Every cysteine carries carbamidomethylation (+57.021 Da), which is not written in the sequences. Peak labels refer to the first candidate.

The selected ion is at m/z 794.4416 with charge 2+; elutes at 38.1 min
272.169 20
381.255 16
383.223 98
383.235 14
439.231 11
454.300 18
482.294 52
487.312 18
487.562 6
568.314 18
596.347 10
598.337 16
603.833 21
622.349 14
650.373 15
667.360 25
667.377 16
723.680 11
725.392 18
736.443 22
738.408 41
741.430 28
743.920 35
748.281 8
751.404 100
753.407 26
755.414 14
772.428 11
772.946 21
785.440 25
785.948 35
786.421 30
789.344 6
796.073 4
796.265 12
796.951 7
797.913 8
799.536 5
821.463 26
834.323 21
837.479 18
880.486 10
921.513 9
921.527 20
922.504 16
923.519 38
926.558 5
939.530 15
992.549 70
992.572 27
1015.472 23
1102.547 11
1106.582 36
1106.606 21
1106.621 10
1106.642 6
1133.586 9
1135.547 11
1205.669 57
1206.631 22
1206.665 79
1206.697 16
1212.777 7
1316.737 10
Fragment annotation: y2 272.17, y5 650.37, y6 751.40, y8 921.51, y9 992.55, y10 1106.61, y11 1205.67, y14++ 743.92, b4 383.24, b5 482.29, b6 596.35, b7 667.38, b8 738.41, b9 837.48, b13 1316.74, a5 454.30, prec-H2O++ 785.44, prec-NH3++ 785.95, y11 isotope 1206.67
ID: TPALVNAAVTYSKPR (0.99)
Molecular formula: C71H118N20O21
Calculated monoisotopic mass: 1586.8780 Da
Mass error: -5.9 ppm
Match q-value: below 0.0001
From protein: ATP synthase F(0) complex subunit g, mitochondrial (ATP5MG, O75964)
Location: 12-26
Neutral mass: 1586.869 Da
Stretches of unproven order: P2-L4, Y11-K13, P14-R15

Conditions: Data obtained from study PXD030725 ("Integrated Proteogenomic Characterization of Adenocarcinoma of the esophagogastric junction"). The sample originates from Homo sapiens. The protein sample was treated with trypsin for digestion. Measured on autoflex.